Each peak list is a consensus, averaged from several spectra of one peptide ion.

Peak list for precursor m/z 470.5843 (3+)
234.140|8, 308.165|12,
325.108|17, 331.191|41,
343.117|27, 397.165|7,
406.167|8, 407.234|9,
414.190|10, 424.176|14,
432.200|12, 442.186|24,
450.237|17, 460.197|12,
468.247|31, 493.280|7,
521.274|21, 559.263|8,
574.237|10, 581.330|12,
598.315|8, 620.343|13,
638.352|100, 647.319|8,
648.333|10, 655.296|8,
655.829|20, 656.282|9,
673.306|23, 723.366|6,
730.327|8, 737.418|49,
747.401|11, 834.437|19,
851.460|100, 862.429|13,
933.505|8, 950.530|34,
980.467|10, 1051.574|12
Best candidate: VN[+0.9840]GSTVNVGIHPSK - firm, 99%
Elemental formula: C60H100N18O21
Calculated monoisotopic mass: 1408.7310 Da
Peaks accounted for: 234.140 y2+, 308.165 internal-GIH, 331.191 y3+, 407.234 internal-VGIH, 432.200 a5+, 442.186 b5-H2O+, 450.237 y4-H2O+, 460.197 b5+, 468.247 y4+, 559.263 b6+, 581.330 y5+, 598.315 y12++, 620.343 y6-H2O+, 638.352 y6+, 647.319 y13-NH3++, 655.296 b7-H2O+, 655.829 y13++, 656.282 b7-NH3+, 673.306 b7+, 737.418 y7+, 834.437 y8-NH3+, 851.460 y8+, 933.505 y9-NH3+, 950.530 y9+, 1051.574 y10+

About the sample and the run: Sample species: Zea mays. Fragmentation by CID.